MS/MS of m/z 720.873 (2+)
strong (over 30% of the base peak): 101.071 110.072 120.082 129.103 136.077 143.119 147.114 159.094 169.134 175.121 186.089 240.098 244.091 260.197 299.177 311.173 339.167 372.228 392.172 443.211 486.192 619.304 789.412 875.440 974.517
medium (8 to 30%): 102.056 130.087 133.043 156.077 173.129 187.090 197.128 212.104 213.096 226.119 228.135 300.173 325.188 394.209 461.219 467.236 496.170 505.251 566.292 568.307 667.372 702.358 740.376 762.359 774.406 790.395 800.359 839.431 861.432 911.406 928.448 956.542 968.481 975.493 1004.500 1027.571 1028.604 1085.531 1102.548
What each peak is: imm. Q at 101.07, imm. E at 102.06, y1-18 at 129.10, y1-17 at 130.09, y1 at 147.11, a3 at 212.10, b3 at 240.10, y2 at 260.20, a4 at 311.17, internal-PVQ at 325.19, b4 at 339.17, b6 at 566.29, y6 at 762.36, b8-18 at 790.40, y7 at 875.44, y8 at 974.52, y9-17 at 1085.53, y9 at 1102.55
Suggested sequence: [+27.9949]-GGPVQVLEDEELK
ID confidence: 85%
Competing matches: anything else [15%]
Modified residues: formylation on the N-terminus; Formula: C62H101N15O24; Bonds covered: 7 of 12; Source protein: Methanethiol oxidase (SELENBP1, Q13228); Location: 358-370; Taxon: Homo sapiens

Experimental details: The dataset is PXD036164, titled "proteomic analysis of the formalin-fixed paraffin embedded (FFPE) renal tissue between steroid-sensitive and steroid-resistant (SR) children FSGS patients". In terms of species, the sample is from Homo sapiens. The proteins were cleaved with trypsin. Spectra were acquired by HCD fragmentation; the instrument was Q Exactive HF.